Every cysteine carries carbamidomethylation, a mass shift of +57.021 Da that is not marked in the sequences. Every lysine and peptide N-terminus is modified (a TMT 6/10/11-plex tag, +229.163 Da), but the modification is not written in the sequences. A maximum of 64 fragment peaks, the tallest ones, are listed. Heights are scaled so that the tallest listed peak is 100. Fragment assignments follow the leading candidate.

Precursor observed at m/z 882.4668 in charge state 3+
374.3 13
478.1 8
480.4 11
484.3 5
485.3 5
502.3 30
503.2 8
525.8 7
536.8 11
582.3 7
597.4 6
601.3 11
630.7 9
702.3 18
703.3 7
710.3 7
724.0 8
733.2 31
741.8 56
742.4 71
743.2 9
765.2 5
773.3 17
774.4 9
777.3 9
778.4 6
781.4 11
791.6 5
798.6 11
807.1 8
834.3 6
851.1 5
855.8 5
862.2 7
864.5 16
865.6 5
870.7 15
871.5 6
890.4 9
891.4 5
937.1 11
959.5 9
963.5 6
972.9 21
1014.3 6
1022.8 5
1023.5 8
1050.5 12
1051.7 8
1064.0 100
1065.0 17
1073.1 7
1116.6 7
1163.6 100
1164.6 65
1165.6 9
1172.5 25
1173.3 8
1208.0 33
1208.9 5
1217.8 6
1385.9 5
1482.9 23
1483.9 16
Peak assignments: y4+ at 374.3, y5+ at 502.3, y6+ at 601.3, y7+ at 702.3, y11+ at 1116.6, y14+ at 1385.9, y15+ at 1482.9, y15++ at 742.4, y16++ at 798.6, b5+ at 777.3, b6+ at 890.4, b7+ at 1050.5, b8+ at 1163.6, b15++ at 937.1, b16++ at 972.9, b20++ at 1172.5, b21++ at 1208.0, y5-H2O+ at 484.3, b13-H2O++ at 807.1, b16-H2O++ at 963.5, y5+ 13C at 503.2, y7+ 13C at 703.3, b6+ 13C at 891.4, b7+ 13C at 1051.7, b8+ 13C at 1164.6, y15+ 13C at 1483.9
Shortlist: {"TFPDSICLPPATTELATVQAAGR": "very high, 99%"}
Bonds covered: 13 of 22; Protein match: Uncharacterized protein (PAPYR_3806, A0ABQ8URV3); Location: 230-252; Protein's organism: Paratrimastix pyriformis; Measured neutral mass: 2644.379 Da; Residues whose order the peaks leave open: T1-S5, P10-T12, T13-L15, G22-R23

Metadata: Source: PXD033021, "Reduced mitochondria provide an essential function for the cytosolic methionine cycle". The sample comes from Paratrimastix pyriformis. Conditions of this sample: material: cells; tmt channels: differential centrifugation subcellular fractions (LOPIT). Digestion of the proteins employed trypsin. The measurements used Orbitrap Fusion as the mass spectrometer and CID for fragmentation. Expect fragment mass errors of up to 0.5 m/z.